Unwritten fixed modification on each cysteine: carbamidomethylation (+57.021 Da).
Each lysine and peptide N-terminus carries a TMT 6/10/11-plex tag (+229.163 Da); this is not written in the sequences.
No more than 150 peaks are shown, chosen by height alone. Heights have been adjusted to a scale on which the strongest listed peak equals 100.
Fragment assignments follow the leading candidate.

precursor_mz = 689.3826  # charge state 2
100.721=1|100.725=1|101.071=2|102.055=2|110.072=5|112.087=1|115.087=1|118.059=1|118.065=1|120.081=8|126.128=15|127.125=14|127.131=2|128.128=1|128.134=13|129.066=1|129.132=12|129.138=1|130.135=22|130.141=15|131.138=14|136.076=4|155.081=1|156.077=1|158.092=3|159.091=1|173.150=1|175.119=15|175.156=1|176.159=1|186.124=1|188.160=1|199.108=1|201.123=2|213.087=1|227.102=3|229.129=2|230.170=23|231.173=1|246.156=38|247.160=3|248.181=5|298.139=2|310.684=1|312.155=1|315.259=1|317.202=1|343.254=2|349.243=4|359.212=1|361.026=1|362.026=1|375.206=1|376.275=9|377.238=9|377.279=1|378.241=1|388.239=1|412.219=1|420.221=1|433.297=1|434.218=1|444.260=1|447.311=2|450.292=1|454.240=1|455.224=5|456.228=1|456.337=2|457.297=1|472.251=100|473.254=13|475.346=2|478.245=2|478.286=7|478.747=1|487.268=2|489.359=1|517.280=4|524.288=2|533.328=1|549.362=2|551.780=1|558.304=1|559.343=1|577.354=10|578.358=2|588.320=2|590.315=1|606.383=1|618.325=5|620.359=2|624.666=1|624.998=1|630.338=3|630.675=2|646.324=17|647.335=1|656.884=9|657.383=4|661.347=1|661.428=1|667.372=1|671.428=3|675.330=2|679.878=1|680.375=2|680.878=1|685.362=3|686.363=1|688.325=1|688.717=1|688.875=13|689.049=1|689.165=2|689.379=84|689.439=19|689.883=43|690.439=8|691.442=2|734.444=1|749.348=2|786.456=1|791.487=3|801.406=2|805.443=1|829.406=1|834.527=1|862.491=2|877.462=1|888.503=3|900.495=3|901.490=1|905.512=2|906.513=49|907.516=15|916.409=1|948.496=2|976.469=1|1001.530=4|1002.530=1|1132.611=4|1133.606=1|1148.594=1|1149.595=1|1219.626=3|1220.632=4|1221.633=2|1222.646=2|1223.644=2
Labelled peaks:
  175.119 y1
  246.156 y2
  472.251 y4
  801.406 y7
  1001.530 y9
  377.238 b1
  478.286 b2
  577.354 b3
  791.487 b5
  906.513 b6
  1132.611 b8
  158.092 y1-NH3
  229.129 y2-NH3
  454.240 y4-H2O
  455.224 y4-NH3
  559.343 b3-H2O
  888.503 b6-H2O
  349.243 a1
  450.292 a2
  549.362 a3
  680.375 precursor-H2O^2
  689.379 precursor^2
  199.108 PE-CO internal
  201.123 TV internal
  213.087 DP internal
  227.102 PE internal
  298.139 PEA internal
  102.055 Imm-E
  112.087 Imm-R-NH3
  120.081 Imm-F
  230.170 tag ion
  126.128 reporter
  127.125 reporter
  127.131 reporter
  128.128 reporter
  128.134 reporter
  129.132 reporter
  129.138 reporter
  130.135 reporter
  130.141 reporter
  131.138 reporter
  231.173 tag ion isotope
  247.160 y2 isotope
  378.241 b1 isotope
  456.228 y4-NH3 isotope
  473.254 y4 isotope
  578.358 b3 isotope
  680.878 precursor-H2O^2 isotope
  689.883 precursor^2 isotope
  907.516 b6 isotope
  1002.530 y9 isotope
  1133.606 b8 isotope
Ranked matches:
  FTVITDPEAR [0.99]
PTMs: only the fixed ones
Formula: C59[13C]4H101N14[15N]O19
Calculated mass: 1376.7503 Da
Precursor error: +0.3 ppm
Intensity explained: 72%
Bond coverage: 7 of 9
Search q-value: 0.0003
Order taken from the database: I4-T5, P7-E8

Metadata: Sampled organism(s): Oceanidesulfovibrio marinus. Recorded for this sample: run type: fraction series; strain: CS1; material: cells. The protease used was trypsin. Acquisition: HCD on Q Exactive Plus.